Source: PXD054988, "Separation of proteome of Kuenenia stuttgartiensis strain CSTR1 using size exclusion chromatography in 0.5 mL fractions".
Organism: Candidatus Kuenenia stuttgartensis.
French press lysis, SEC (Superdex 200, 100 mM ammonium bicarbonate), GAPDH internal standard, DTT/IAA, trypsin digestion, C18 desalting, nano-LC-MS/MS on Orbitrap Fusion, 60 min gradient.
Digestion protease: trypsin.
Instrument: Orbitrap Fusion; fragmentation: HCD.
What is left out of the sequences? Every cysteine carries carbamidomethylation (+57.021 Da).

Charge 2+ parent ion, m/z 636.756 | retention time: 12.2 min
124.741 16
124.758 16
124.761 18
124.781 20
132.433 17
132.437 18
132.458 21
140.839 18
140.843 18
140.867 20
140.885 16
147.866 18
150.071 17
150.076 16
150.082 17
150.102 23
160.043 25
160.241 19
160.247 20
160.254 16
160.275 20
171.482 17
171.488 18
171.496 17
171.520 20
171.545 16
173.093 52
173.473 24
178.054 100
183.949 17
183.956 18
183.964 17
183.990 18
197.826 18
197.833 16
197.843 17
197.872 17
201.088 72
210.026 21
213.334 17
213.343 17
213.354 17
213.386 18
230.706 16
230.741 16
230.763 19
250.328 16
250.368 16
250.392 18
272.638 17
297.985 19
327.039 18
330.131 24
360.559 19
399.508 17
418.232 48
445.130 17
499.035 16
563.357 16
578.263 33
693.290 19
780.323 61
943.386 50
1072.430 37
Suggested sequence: AEEYSDCPSSK (99%)
Modifications: only the fixed ones; Elemental formula: C51H77N13O23S; Theoretical neutral mass: 1271.4976 Da; Explained intensity: 27%; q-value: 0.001; Protein: peptidylprolyl isomerase (surA, Q1PW67); Position in protein: 235-245; Precursor neutral mass: 1271.497 Da
Marked peaks: [(418.232, "y4"), (578.263, "y5"), (693.290, "y6"), (780.323, "y7"), (943.386, "y8"), (1072.430, "y9"), (201.088, "b2"), (330.131, "b3"), (173.093, "a2")]